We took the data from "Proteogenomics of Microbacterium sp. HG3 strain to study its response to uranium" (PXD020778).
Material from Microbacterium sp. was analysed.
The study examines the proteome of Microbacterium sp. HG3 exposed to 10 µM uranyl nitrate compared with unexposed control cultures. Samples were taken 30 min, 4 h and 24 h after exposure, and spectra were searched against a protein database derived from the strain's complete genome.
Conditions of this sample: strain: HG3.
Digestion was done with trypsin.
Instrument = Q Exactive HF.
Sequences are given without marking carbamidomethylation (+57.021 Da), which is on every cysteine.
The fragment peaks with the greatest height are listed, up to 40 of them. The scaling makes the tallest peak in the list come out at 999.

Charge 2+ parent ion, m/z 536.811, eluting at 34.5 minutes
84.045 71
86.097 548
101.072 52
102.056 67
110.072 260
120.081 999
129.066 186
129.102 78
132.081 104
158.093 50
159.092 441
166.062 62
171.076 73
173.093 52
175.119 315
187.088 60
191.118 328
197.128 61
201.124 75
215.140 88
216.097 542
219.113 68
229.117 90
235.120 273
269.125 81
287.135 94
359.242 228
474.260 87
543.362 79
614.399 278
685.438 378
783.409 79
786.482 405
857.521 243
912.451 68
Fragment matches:
175.12 y(1) +R
359.24 y(3) +IA
543.36 y(5) +AL
614.40 y(6) +A
685.44 y(7) +A
786.48 y(8) +T
857.52 y(9) +A
216.10 b(2) +TN
287.14 b(3) +A
158.09 y(1)-17
269.13 b(3)-18
173.09 int AT
86.10 imm L/I
Hits:
* TNATAAALIAR (confident, 99%)
Calculated mass: 1071.6037 Da; Backbone bonds with an ion: 7 of 10